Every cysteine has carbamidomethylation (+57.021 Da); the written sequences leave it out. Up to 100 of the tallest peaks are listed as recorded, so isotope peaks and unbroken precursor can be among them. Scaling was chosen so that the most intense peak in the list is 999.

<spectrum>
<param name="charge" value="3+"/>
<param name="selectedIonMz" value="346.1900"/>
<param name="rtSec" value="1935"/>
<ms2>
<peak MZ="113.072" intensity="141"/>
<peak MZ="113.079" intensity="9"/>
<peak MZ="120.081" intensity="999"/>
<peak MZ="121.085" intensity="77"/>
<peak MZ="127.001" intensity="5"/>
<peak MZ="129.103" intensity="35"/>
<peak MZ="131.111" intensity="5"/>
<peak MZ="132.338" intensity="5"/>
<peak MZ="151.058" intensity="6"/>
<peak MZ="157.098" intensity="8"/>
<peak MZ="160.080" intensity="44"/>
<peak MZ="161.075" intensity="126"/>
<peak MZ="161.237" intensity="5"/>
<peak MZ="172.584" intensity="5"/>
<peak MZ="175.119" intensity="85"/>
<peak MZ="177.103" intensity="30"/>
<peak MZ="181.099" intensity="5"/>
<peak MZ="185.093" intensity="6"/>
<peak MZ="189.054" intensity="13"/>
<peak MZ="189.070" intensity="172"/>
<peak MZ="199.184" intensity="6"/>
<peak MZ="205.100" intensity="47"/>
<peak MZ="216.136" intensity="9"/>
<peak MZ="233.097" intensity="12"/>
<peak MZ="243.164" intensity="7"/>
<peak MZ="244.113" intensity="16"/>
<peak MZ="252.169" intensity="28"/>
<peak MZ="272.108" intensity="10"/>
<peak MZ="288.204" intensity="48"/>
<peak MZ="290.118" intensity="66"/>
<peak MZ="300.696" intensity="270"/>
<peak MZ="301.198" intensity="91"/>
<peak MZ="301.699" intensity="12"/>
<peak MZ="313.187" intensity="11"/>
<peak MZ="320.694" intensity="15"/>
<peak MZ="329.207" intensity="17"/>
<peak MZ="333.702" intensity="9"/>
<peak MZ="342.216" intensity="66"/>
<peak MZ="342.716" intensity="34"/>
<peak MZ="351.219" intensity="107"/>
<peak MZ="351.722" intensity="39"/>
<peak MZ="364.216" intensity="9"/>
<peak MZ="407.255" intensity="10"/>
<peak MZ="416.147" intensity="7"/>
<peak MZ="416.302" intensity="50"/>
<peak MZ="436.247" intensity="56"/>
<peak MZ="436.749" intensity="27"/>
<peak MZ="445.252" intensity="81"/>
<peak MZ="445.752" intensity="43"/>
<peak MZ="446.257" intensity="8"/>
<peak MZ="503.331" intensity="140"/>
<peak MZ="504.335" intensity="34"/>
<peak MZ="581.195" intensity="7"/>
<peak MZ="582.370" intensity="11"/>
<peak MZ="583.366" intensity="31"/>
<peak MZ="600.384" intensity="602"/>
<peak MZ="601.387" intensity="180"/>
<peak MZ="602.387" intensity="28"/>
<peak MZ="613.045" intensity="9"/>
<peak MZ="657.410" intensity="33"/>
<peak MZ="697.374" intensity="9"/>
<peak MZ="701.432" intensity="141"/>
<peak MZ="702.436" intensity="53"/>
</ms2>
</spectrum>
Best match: FGMTPSKGVL, leaning, 80%
Ions assigned: 120.081 -> F immonium, 121.085 -> F immonium iso1, 129.103 -> GV-CO internal, 157.098 -> GV internal, 161.075 -> GM-CO internal, 177.103 -> a2, 185.093 -> PS internal, 189.070 -> GM internal, 205.100 -> b2, 216.136 -> SK internal, 233.097 -> MT internal, 272.108 -> GMT-H2O internal, 290.118 -> GMT internal, 313.187 -> PSK internal, 351.219 -> y7 2+, 351.722 -> y7 2+ iso1, 436.247 -> y9-H2O 2+, 436.749 -> y9-H2O 2+ iso1, 445.252 -> y9 2+, 445.752 -> y9 2+ iso1, 446.257 -> y9 2+ iso2, 582.370 -> y6-H2O, 701.432 -> y7, 702.436 -> y7 iso1

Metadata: In terms of species, the sample is from Homo sapiens. Which fragmentation method? HCD.